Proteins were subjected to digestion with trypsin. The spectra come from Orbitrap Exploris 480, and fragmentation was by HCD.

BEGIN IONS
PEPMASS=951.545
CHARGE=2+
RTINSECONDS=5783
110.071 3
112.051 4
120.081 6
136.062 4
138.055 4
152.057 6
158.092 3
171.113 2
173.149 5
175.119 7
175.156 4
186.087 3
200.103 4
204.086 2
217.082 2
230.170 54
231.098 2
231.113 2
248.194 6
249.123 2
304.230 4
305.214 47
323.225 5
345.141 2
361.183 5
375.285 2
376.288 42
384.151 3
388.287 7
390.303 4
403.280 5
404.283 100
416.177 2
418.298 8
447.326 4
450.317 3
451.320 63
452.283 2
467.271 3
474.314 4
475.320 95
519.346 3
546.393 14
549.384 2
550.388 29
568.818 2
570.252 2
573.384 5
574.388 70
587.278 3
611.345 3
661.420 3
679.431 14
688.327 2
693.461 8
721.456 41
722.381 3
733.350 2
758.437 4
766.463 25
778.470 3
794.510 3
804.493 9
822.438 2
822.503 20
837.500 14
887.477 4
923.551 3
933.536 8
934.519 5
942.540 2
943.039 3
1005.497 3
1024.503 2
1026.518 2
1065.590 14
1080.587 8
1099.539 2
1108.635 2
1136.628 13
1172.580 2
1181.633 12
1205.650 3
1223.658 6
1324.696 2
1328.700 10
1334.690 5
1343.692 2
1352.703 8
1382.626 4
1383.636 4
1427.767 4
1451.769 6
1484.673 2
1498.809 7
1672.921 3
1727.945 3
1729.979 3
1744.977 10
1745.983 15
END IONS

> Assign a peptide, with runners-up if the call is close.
{"(tmtpro)-VAVFTENASEVK(tmtpro)": "99%"}

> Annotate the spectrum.
- imm(F), 120.081
- internal NA-28, 158.092
- internal AV, 171.113
- internal NA, 186.087
- internal SE, 217.082
- internal TE, 231.098
- internal FT-18, 231.113
- internal FT, 249.123
- cleaved tag, 305.214
- internal TEN, 345.141
- a1, 376.288
- b1, 404.283
- internal TENA, 416.177
- a2, 447.326
- y1, 451.320
- y6-18^2, 467.271
- b2, 475.320
- a3, 546.393
- y2, 550.388
- b3, 574.388
- y3-18, 661.420
- y3, 679.431
- a4, 693.461
- b4, 721.456
- y4, 766.463
- a5, 794.510
- b5-18, 804.493
- b5, 822.503
- y5, 837.500
- b6-18, 933.536
- y6-17, 934.519
- prec-18^2, 942.540
- prec-17^2, 943.039
- b7, 1065.590
- y7, 1080.587
- a8, 1108.635
- b8, 1136.628
- y8, 1181.633
- b9-18, 1205.650
- b9, 1223.658
- y9, 1328.700
- b10-18, 1334.690
- b10, 1352.703
- y10, 1427.767
- b11, 1451.769
- y11, 1498.809

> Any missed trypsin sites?
No missed cleavages.